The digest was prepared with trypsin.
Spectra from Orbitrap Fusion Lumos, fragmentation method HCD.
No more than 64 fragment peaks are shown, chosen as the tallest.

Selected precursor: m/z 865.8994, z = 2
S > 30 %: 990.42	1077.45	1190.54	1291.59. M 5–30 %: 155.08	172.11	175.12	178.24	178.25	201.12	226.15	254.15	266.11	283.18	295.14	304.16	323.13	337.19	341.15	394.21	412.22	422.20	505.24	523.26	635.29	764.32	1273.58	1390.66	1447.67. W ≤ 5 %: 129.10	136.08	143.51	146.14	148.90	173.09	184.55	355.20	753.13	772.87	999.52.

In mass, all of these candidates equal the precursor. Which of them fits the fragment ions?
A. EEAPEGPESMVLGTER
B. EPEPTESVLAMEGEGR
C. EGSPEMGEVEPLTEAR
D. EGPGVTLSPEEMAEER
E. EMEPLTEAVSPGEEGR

Answer: D
The b and y ion matches total 2 for A, 1 for B, 2 for C, 12 for D and 1 for E.

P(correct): 0.99
Fragment matches:
1291.59 → y11
990.42 → y8
1077.45 → y9
1190.54 → y10
323.13 → b4-H2O
175.12 → y1
155.08 → int GP
523.26 → b6-H2O
304.16 → y2
266.11 → b3-H2O
1447.67 → y13
1390.66 → y12
764.32 → y6
422.20 → b5-H2O
254.15 → int PGV
635.29 → y5
1273.58 → y11-H2O
201.12 → int VT
341.15 → b4
355.20 → int PGVT
772.87 → y14++